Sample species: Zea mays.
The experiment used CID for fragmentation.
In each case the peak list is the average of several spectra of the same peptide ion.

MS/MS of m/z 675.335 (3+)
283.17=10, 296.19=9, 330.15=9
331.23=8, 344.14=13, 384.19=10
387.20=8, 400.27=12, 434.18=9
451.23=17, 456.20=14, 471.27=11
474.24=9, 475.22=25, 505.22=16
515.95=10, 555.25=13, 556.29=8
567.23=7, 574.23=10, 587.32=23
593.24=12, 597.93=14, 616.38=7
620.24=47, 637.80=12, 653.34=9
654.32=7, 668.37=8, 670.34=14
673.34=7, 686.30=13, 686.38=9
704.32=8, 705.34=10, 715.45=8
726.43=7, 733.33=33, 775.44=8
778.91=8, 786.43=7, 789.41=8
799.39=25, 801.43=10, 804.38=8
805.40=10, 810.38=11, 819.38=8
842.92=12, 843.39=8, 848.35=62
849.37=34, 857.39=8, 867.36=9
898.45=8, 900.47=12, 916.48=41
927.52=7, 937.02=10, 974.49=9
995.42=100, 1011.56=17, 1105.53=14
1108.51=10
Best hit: LSLC[+57.0215]ITEVLFDIDADGDK (99%)
PTMs: carbamidomethylation on C4
Matched peaks:
- 434.18: y4
- 505.22: y5
- 620.24: y6
- 733.33: y7
- 848.35: y8
- 995.42: y9
- 1108.51: y10
- 474.24: b4
- 587.32: b5
- 916.48: b8
- 296.19: b3-H2O
- 670.34: b6-H2O
- 799.39: b7-H2O
- 898.45: b8-H2O
- 1011.56: b9-H2O
- 344.14: internal DID
- 387.20: internal LC[+57.0215]I